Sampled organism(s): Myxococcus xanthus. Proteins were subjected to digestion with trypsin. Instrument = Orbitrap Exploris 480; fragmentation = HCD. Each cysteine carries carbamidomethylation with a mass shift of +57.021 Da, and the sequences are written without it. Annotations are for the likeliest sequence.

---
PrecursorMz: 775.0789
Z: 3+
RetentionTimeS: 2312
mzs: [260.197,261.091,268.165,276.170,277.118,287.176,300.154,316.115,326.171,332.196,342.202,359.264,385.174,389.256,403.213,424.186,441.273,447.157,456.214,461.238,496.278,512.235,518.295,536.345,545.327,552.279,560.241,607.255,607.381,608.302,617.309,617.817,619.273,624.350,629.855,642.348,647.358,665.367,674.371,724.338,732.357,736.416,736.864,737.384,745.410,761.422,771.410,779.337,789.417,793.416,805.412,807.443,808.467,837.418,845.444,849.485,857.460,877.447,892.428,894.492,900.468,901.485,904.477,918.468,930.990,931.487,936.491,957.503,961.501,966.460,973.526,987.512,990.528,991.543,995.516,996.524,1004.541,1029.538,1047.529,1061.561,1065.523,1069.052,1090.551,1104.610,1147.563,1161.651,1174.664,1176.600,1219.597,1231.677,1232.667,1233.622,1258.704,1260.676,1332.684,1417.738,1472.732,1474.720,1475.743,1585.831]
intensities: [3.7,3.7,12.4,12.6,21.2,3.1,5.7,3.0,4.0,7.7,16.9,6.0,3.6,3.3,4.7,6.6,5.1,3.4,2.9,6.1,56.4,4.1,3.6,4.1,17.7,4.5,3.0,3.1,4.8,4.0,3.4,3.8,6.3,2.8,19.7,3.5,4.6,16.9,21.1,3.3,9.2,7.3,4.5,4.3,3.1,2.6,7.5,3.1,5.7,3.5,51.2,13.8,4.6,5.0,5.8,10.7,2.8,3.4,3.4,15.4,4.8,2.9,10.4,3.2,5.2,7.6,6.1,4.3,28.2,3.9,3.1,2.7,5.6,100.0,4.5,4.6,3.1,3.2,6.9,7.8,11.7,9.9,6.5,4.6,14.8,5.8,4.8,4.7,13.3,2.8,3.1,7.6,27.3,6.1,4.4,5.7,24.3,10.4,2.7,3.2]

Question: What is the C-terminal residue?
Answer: It is lysine (K).

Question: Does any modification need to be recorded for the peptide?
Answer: No.

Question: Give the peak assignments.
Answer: 260.197: y2; 268.165: internal-PGL; 342.202: b3; 385.174: internal-PSAE; 424.186: internal-FFE; 441.273: b4; 496.278: y9(2+); 536.345: y4; 607.381: y5; 619.273: internal-PSAEAY; 629.855: y12(2+); 642.348: b7; 736.416: y6; 761.422: a8; 771.410: b8-H2O; 789.417: b8; 894.492: y8; 904.477: y17-H2O(2+); 918.468: b9-H2O; 936.491: b9; 973.526: y9-H2O; 991.543: y9; 1047.529: b10-H2O; 1065.523: b10; 1161.651: y11; 1219.597: b12; 1258.704: y12; 1332.684: b13

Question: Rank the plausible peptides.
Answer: VELVGGSFFEPGLPSAEAYLLK
Probability: 0.99
Probable second peptide in the scan: AIFEFKLPDLGEGVMEGELVK [z=3] - 332.196: b3; 359.264: y3; 461.238: b4; 545.327: y5; 674.371: y6; 805.412: y7; 849.485: b7; 961.501: y9; 1061.561: b9; 1090.551: y10; 1147.563: y11; 1231.677: b11; 1417.738: b13; 1472.732: y14